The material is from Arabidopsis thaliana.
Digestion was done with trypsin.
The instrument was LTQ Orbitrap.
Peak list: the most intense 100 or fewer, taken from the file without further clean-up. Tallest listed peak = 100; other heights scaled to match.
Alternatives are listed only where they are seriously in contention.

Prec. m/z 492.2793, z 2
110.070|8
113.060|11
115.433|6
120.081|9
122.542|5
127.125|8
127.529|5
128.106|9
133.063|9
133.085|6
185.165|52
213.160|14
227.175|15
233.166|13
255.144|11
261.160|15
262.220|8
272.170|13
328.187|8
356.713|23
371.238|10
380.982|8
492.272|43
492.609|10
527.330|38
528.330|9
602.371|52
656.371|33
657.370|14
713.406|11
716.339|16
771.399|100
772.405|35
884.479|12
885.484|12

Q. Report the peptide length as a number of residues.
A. It contains 9 residues.

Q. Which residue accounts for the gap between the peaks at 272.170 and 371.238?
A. The gap equals 99.068 and corresponds to valine (V), which has a residue mass of 99.068.

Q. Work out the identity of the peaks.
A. y2 = 272.17 | y3 = 371.24 | y5 = 527.33 | y6 = 656.37 | y7 = 771.40 | y8 = 884.48 | b2 = 213.16 | b3 = 328.19 | y2-NH3 = 255.14 | a2 = 185.17 | y5 isotope = 528.33 | y6 isotope = 657.37 | y7 isotope = 772.41 | y8 isotope = 885.48

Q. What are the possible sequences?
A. VLDEGVVPR
Confidence in the match: 0.99
Not ruled out: none

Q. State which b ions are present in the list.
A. b2 and b3.

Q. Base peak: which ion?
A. You are looking at y7 at m/z 771.399, which corresponds to the last 7 residues (DEGVVPR), charge 1+.

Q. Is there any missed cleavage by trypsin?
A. No missed cleavages.

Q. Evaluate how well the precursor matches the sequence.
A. By calculation the m/z is 492.2796, which means an error of -0.7 ppm.